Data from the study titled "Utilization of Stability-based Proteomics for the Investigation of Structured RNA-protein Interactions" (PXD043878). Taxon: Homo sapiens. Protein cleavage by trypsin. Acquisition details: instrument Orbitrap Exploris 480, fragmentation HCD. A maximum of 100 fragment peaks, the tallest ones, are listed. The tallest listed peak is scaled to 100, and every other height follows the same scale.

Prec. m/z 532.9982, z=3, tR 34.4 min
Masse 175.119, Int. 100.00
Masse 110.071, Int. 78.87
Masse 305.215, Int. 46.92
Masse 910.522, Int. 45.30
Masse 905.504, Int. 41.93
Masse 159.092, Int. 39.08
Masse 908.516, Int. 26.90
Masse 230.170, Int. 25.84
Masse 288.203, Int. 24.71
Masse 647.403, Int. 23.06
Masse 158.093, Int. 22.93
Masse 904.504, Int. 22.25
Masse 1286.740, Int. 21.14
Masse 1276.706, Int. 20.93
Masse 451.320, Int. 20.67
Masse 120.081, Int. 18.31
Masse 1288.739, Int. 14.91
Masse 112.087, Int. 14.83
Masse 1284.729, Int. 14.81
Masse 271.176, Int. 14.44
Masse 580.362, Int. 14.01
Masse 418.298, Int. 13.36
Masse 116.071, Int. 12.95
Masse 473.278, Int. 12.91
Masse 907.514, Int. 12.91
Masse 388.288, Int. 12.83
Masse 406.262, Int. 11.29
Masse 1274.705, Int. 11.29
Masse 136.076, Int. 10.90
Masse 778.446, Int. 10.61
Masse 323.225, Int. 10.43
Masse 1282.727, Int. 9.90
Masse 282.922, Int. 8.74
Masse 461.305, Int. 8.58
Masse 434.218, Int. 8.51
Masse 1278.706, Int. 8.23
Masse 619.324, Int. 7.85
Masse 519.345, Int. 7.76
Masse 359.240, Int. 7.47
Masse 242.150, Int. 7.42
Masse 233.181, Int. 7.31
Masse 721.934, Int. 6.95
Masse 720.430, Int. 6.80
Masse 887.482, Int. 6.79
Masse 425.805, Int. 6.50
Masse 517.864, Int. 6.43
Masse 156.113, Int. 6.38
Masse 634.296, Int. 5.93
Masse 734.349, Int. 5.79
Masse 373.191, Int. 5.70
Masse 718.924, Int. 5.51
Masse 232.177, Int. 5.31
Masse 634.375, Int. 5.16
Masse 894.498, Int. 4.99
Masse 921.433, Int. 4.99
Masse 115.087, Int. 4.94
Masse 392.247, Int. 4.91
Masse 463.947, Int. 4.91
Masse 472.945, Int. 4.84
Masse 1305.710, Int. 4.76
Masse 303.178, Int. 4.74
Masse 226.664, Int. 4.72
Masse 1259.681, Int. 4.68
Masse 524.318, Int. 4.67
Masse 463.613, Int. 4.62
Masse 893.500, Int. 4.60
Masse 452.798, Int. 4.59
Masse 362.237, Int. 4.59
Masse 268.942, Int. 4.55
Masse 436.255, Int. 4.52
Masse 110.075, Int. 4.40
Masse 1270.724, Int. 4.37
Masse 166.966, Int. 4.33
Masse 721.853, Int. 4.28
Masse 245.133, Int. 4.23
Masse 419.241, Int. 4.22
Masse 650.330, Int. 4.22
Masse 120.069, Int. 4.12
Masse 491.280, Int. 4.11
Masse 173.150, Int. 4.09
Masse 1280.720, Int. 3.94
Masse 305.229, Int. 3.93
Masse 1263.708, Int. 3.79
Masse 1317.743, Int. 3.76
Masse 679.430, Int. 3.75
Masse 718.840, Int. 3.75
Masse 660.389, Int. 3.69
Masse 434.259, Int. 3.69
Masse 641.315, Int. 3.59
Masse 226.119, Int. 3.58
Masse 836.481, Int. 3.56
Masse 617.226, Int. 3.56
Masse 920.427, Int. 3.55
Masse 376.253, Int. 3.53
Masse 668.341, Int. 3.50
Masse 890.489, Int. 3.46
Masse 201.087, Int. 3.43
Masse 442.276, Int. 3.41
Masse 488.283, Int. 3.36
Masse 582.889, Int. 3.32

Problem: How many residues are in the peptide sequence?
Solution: Peptide length = 8 residues.

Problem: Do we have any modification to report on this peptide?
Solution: Yes, report a TMTpro tag on the N-terminus and a TMTpro tag on K2.

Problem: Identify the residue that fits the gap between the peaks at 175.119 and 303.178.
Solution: The spacing comes out at 128.059. That corresponds to glutamine (Q), residue mass 128.059.

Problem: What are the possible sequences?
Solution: (tmtpro)-LK(tmtpro)LAEMQR
How sure: almost certain, 99%

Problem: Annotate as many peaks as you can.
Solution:
imm. R-NH3	112.087
y1-NH3	158.093
y1	175.119
y2	303.178
tag ion	305.215
b1	418.298
b2^2	425.805
y3	434.218
b4^2	517.864
y5	634.296

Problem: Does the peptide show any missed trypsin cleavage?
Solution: Total missed: 1 (after K2).

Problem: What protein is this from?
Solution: SURP and G-patch domain-containing protein 2 (SUGP2, Q8IX01), residues 632 to 639.

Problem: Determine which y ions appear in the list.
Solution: y1, y2, y3 and y5.

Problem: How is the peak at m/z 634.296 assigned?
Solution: m/z 634.296, ion y5, the last 5 residues (AEMQR), charge 1+.